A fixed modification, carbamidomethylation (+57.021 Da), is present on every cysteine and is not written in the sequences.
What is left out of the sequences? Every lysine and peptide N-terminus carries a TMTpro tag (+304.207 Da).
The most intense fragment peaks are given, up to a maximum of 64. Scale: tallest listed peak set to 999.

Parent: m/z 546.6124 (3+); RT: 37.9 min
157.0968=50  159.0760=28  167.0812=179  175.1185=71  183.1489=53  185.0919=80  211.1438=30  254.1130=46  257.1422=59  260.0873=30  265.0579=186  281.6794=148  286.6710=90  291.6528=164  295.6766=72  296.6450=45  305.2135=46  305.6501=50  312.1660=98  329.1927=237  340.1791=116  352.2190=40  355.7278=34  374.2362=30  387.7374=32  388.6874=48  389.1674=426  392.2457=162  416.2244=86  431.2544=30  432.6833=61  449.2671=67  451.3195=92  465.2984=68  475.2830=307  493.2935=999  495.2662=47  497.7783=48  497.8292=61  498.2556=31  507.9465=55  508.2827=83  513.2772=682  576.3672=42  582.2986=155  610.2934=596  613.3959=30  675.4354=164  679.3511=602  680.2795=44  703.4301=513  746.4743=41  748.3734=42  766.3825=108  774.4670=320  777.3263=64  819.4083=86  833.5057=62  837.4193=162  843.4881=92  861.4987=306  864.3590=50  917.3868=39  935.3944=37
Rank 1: STPLASPS[+79.9663]PSPGR
Estimated probability: 0.99
Mods: phosphorylation on S8
Monoisotopic mass: 1636.8146 Da
Precursor mass error: +0.4 ppm
Bond coverage: 10 of 12
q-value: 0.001
Protein's organism: Homo sapiens
Neutral mass: 1636.815 Da
Residues whose order the peaks leave open: P3-L4, P11-G12
Annotation: 157.0968 = int. SP-CO, 159.0760 = int. AS, 167.0812 = int. SP-H2O, 175.1185 = y1, 183.1489 = int. PL-CO, 185.0919 = int. SP, 211.1438 = int. PL, 257.1422 = y5^2+, 265.0579 = int. PS[+79.9663], 291.6528 = y6-H3PO4^2+, 305.2135 = tag ion, 312.1660 = y3-NH3, 329.1927 = y3, 340.1791 = y7-H3PO4^2+, 389.1674 = y7^2+, 392.2457 = b1, 416.2244 = y4, 432.6833 = y8^2+, 465.2984 = a2, 475.2830 = b2-H2O, 493.2935 = b2, 495.2662 = y5-H2O, 513.2772 = y5, 582.2986 = y6-H3PO4, 675.4354 = a4, 679.3511 = y7-H3PO4, 680.2795 = y6, 703.4301 = b4, 746.4743 = a5, 766.3825 = y8-H3PO4, 774.4670 = b5, 777.3263 = y7, 819.4083 = p^2+, 833.5057 = a6, 837.4193 = y9-H3PO4, 843.4881 = b6-H2O, 861.4987 = b6, 864.3590 = y8, 917.3868 = y9-H2O, 935.3944 = y9

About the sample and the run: Sampled organism(s): Homo sapiens. Experimental condition: run type: fraction series; extract: Fe-NTA phosphopeptide enrichment; fraction: 4. Digested with trypsin. Data were collected with HCD fragmentation on Orbitrap Ascend.